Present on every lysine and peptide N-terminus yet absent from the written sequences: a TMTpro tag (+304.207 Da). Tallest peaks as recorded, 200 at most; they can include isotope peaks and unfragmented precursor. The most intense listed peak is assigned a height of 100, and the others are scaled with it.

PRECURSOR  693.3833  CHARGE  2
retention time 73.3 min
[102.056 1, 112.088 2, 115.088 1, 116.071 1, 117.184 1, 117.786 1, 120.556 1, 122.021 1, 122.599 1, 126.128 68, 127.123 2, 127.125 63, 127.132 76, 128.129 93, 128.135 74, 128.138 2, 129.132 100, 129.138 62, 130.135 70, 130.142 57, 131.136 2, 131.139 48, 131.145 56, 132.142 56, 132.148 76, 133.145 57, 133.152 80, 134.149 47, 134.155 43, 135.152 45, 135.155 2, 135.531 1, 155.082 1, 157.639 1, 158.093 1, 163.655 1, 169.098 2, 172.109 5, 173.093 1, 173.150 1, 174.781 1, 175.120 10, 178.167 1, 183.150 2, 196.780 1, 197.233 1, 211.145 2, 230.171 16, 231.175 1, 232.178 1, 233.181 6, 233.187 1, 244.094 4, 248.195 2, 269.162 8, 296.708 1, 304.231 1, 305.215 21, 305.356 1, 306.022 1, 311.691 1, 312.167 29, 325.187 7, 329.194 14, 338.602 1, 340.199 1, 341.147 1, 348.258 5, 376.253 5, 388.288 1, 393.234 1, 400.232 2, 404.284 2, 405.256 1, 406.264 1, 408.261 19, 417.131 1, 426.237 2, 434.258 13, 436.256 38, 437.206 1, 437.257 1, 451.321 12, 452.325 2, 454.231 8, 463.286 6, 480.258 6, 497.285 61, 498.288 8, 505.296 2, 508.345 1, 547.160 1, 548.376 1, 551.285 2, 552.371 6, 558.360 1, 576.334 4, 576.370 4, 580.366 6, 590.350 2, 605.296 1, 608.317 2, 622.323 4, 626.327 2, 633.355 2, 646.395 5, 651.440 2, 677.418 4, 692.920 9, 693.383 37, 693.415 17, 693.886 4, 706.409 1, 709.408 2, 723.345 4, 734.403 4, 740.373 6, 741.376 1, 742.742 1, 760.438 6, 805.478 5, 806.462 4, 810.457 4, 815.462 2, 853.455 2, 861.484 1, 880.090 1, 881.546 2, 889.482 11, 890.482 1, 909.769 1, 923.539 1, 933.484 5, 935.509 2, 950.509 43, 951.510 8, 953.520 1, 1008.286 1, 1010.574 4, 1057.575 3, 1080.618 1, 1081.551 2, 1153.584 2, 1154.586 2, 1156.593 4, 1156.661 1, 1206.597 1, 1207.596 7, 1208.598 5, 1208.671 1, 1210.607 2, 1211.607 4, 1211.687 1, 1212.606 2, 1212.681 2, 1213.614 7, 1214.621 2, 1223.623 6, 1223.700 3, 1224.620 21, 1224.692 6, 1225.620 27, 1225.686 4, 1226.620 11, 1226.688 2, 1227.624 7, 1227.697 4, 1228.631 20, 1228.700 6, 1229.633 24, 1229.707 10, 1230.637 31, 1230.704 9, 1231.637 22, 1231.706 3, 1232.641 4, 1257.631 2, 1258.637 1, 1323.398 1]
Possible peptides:
  MPINEPAPGR [near certain]
Formula: C54[13C]7H101N15[15N]2O17S
Theoretical neutral mass: 1384.7458 Da
Cleavages seen: 8 of 9
Species: Mus musculus
Observed mass: 1384.752 Da
Order taken from the database: P8-G9
Peak labels:
175.120: y1
329.194: y3
400.232: y4
497.285: y5
626.327: y6
740.373: y7
853.455: y8
950.509: y9
436.256: b1
646.395: b3
760.438: b4
889.482: b5
1057.575: b7
158.093: y1-NH3
312.167: y3-NH3
480.258: y5-NH3
608.317: y6-H2O
723.345: y7-NH3
933.484: y9-NH3
408.261: a1
861.484: a5
693.383: parent 2+
325.187: int. PIN
341.147: int. NEP
454.231: int. PINE
551.285: int. PINEP
622.323: int. PINEPA
102.056: Imm-E
112.088: Imm-R-NH3
305.215: intact tag
126.128: reporter
127.123: reporter
127.125: reporter
127.132: reporter
128.129: reporter
128.135: reporter
128.138: reporter
129.132: reporter
129.138: reporter
130.135: reporter
130.142: reporter
131.136: reporter
131.139: reporter
131.145: reporter
132.142: reporter
132.148: reporter
133.145: reporter
133.152: reporter
134.149: reporter
134.155: reporter
135.152: reporter
135.155: reporter
437.257: b1 isotope
498.288: y5 isotope
693.886: parent 2+ isotope
741.376: y7 isotope
890.482: b5 isotope
951.510: y9 isotope

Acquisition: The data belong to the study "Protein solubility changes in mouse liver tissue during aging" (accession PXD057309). Sample: Mus musculus. Liver fractions run on short gels, in-gel trypsin digestion, TMT 18-plex labelling, pooled, basic pH reverse-phase offline fractionation, nano C18 acidic LC-MS/MS (90 min) in data-dependent HCD mode. The sample: run type: fraction series; material: liver; fraction: 31. Digestion enzyme: trypsin. Measured on Orbitrap Exploris 480 (HCD).